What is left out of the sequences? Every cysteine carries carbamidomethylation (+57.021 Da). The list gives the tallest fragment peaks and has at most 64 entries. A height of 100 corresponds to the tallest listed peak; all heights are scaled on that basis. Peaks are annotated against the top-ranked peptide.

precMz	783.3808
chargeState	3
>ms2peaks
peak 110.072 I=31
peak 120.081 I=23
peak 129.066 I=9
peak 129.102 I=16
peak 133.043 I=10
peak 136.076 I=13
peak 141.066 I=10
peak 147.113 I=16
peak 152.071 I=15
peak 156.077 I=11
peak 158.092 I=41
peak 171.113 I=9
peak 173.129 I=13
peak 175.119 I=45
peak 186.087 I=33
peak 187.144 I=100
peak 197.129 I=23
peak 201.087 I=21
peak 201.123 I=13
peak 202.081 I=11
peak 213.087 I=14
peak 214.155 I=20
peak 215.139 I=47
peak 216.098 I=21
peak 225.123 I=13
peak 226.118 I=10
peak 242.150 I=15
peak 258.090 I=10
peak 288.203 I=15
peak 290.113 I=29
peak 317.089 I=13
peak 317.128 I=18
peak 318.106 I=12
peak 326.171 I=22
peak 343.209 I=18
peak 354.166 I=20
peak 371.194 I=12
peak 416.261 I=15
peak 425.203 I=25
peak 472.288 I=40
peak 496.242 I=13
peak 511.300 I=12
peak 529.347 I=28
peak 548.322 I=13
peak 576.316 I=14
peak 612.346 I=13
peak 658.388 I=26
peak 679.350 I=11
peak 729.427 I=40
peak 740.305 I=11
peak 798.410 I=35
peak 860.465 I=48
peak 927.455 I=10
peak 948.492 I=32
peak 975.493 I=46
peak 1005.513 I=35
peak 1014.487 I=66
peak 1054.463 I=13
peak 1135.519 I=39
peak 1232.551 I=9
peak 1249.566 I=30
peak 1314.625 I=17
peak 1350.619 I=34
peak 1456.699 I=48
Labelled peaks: y(1) +R = 175.12, y(4) +LPS = 472.29, y(14) = 1456.70, b(2) +NA = 186.09, b(3) +M = 317.13, a(2) = 158.09, immonium H = 110.07
Peptide call: NAMPDILHPQNAEASTADLPSR, tentative, 60%
Measured neutral mass: 2347.121 Da

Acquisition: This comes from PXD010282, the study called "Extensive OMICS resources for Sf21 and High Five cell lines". Species in the dataset: Spodoptera frugiperda and Trichoplusia ni. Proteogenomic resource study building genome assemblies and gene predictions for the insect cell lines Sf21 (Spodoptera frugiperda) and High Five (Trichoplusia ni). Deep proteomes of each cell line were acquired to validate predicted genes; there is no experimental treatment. Conditions of this sample: strain: Sf21; material: cells; extract: tryptic peptides, high pH reversed-phase prefractionated; method: MaxQuant Andromeda peak list, HCD FTMS. Enzymatic digestion was performed using trypsin. Multiply charged fragments may be listed at their singly charged m/z, since the data were charge-deconvoluted.